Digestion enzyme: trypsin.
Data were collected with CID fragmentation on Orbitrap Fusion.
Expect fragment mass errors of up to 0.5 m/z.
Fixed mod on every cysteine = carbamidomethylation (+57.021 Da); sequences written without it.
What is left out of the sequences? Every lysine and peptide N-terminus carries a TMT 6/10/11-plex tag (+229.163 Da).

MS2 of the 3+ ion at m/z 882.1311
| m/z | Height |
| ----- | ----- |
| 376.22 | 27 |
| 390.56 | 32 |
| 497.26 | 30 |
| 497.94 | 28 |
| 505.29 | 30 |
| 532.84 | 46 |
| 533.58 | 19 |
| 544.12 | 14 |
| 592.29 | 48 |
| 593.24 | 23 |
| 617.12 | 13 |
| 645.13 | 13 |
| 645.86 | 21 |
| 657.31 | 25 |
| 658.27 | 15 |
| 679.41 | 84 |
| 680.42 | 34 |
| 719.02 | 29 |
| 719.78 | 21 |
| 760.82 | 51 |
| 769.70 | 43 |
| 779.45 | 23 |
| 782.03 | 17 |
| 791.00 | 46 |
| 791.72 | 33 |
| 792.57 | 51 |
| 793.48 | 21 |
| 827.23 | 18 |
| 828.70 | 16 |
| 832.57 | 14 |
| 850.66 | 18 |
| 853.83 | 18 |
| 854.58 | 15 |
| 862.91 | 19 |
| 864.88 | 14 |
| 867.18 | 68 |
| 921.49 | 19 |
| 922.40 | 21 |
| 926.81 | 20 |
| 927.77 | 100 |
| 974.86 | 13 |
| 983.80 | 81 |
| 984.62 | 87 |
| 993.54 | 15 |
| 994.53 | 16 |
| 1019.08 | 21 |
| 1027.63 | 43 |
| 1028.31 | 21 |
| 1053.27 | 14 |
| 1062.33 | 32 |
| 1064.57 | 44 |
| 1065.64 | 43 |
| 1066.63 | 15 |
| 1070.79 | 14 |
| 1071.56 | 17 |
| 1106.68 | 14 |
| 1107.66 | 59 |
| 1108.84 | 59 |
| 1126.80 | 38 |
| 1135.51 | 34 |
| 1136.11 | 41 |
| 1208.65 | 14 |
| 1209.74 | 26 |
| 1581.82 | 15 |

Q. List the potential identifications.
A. GAHNVAVDAPAGFTWELSSEK, very strong, 99%

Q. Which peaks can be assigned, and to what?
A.
y(4)	679.41
b(17)^2	983.80
y(7)	1107.66
y(5)	792.57
y(3)	592.29
y(12)^2	791.00
b(9)^2	532.84
b(9)	1064.57
b(14)^2	769.70
b(20)^2	1135.51
y(4) 13C	680.42
b(6)^2	390.56
y(2)	505.29
b(8)^2	497.26
b(13)^2	719.02
y(1)	376.22
y(3) 13C	593.24
b(6)	779.45
y(5) 13C	793.48
b(16)^2	926.81
b(15)^2	862.91
y(6)	921.49
y(12)-18^2	782.03
b(8)	993.54
b(19)^2	1070.79
y(8)	1208.65
b(11)^2	617.12

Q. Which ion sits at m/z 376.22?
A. The peak at m/z 376.22 is y(1): the last residue (K), charge 1+.